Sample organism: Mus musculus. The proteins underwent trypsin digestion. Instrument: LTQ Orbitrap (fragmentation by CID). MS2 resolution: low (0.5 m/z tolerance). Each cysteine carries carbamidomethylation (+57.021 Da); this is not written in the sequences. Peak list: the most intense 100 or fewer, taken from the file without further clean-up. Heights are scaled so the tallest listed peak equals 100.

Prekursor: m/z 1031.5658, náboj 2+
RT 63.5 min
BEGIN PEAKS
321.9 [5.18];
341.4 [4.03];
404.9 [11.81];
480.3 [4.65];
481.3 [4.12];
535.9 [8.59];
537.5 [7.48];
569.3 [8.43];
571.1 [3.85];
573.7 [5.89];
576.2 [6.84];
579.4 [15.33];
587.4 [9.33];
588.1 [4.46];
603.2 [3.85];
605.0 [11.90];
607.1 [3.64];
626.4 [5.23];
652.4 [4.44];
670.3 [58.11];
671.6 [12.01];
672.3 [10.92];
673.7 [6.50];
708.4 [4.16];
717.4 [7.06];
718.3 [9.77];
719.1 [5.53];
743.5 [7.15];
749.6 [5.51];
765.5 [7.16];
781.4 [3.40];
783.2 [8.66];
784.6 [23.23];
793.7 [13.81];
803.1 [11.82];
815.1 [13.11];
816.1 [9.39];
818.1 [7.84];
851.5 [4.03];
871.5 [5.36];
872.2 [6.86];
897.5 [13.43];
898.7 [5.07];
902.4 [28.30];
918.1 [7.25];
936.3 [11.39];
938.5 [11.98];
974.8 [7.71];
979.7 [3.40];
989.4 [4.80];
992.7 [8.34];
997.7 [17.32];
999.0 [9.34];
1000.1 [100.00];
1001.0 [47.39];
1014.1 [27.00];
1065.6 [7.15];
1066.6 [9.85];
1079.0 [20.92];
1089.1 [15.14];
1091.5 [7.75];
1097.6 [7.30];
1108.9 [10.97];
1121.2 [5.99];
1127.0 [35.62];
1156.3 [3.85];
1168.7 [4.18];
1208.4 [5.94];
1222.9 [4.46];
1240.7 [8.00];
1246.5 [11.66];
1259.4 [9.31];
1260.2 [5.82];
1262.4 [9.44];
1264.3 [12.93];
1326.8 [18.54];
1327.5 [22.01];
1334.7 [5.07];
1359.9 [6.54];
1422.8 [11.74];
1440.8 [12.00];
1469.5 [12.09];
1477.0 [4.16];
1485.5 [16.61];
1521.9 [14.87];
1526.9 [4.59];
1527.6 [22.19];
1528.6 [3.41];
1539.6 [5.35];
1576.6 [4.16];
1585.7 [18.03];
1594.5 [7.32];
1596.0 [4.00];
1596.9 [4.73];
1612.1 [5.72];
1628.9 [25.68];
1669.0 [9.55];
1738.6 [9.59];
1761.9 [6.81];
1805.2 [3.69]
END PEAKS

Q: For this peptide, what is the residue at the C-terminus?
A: Arginine (R).

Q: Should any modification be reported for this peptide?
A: Yes, record cyclisation to pyroglutamate on the N-terminus.

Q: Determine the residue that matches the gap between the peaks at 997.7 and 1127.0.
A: A residue mass of 129.0, that of glutamate (E), matches the observed gap of 129.3.

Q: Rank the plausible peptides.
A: (pyro)-QPLLTSLSIETILTHEQR
Match probability: 99%
Alternative assignments: none

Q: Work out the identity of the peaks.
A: y4 = 569.3; y5-H2O = 652.4; y5 = 670.3; b7-H2O = 718.3; y6-H2O = 765.5; y8-H2O = 979.7; y8 = 997.7; b10 = 1065.6; y9 = 1127.0; y11 = 1326.8; y12-NH3 = 1422.8; b14-NH3 = 1477.0; y13 = 1526.9

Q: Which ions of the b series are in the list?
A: b10.

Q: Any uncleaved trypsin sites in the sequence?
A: The peptide contains none.

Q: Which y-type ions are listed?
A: y4, y5, y8, y9, y11 and y13.

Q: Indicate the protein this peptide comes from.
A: Adenosine deaminase domain-containing protein 2 (Adad2, Q9D5P4), residues 172 to 189.